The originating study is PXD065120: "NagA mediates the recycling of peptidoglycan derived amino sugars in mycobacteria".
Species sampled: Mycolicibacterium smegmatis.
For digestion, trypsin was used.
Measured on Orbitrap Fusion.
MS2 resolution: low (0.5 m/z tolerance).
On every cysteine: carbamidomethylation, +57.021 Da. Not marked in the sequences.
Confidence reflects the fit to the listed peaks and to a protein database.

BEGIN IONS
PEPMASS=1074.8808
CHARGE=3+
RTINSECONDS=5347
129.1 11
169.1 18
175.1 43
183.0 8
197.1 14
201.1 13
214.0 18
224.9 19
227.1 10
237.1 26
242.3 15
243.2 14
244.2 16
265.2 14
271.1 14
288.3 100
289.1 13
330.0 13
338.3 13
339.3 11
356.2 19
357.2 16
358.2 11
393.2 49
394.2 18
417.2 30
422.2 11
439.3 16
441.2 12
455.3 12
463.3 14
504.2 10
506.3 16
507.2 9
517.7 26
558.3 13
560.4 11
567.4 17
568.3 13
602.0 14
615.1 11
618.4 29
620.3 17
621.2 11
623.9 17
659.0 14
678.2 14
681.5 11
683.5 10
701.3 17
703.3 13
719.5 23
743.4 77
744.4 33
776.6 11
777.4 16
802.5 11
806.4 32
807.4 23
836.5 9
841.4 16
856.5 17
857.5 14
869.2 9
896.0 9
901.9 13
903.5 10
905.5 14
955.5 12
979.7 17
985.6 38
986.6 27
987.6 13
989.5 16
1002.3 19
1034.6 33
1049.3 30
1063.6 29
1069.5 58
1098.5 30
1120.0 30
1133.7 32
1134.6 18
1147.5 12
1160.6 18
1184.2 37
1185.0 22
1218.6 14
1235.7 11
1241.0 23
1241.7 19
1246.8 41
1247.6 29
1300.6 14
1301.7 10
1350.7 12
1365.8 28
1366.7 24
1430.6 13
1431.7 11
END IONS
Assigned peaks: y1 +R 175.1, y2 +I 288.3, y6 743.4, y7 +I 856.5, y8 +E 985.6, y9 +I 1098.5, y10 +H 1235.7, y10^2 618.4, y11 +D 1350.7, y14^2 +ETT 841.4, b7 806.4, b8 +V 905.5, b9 +E 1034.6, b10 +V 1133.7, b10^2 567.4, b11 +L 1246.8, b11^2 623.9, b21^2 1184.2, b4-H2O 455.3, a1 129.1, y6+i 744.4, y8+i 986.6, b10+i 1134.6, b11+i 1247.6
Possible identities:
1) RQTSFADVEVLPVVETTDHIEIPENDIR, probability 99%
Calculated monoisotopic mass: 3221.6204 Da; Protein's organism: Mycolicibacterium smegmatis; Measured neutral mass: 3221.621 Da; Order taken from the database: R1-D7, P12-V14, E15-T17, P23-D26